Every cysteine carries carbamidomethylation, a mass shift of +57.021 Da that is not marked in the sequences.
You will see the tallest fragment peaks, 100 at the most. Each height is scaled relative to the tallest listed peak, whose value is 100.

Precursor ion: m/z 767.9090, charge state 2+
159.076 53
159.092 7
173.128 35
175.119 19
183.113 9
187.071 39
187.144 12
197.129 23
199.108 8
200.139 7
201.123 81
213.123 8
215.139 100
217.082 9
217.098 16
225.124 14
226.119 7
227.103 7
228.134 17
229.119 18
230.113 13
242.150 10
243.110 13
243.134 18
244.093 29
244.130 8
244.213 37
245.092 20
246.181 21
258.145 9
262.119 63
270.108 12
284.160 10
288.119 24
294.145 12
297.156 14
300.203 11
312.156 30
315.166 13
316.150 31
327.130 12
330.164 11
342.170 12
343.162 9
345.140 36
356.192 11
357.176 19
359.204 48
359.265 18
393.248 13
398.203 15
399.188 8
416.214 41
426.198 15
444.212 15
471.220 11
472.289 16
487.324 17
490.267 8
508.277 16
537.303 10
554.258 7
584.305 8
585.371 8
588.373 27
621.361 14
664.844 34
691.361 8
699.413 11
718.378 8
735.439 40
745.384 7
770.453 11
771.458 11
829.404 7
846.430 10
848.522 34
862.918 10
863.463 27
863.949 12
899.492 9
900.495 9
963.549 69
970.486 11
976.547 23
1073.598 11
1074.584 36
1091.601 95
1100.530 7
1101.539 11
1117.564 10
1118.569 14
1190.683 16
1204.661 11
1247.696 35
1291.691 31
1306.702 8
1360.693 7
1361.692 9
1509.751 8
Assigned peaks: 1091.60 (y_9); 963.55 (y_8); 159.08 (b_2); 416.21 (a_5); 735.44 (y_6); 1074.58 (y_9-NH3); 345.14 (b_4); 1247.70 (y_11); 848.52 (y_7); 244.09 (internal GEG); 588.37 (y_5); 288.12 (b_3); 246.18 (y_2); 357.18 (internal QDL); 359.27 (y_3); 487.32 (y_4); 1190.68 (y_10); 426.20 (b_5-H2O); 444.21 (b_5); 327.13 (b_4-H2O); 270.11 (b_3-H2O); 1073.60 (y_9-H2O); 537.30 (y_9-H2O^2); 343.16 (internal VQD); 490.27 (internal LFTQ); 554.26 (b_6-H2O)
Sequence: TGEGVQDLFTQLVK
P(correct): 99%
Monoisotopic mass: 1533.8039 Da
From protein: Rab B GTPase (EHI_181240, A0A8U0WNX9)
Organism: Entamoeba histolytica
Precursor neutral mass: 1533.803 Da
Order not fixed by the main ion series: T1-G2, V13-K14

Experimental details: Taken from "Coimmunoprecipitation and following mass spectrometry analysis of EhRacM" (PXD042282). Derived from Entamoeba histolytica HM-1:IMSS. Experimental condition: strain: HM-1:IMSS; material: trophozoites; genotype: HA-EhRacM overexpression; treatment: DSP crosslinking; medium: BIS medium; extract: anti-HA co-immunoprecipitation eluate. Digestion was done with trypsin. What were the spectra measured on? Orbitrap Fusion Lumos.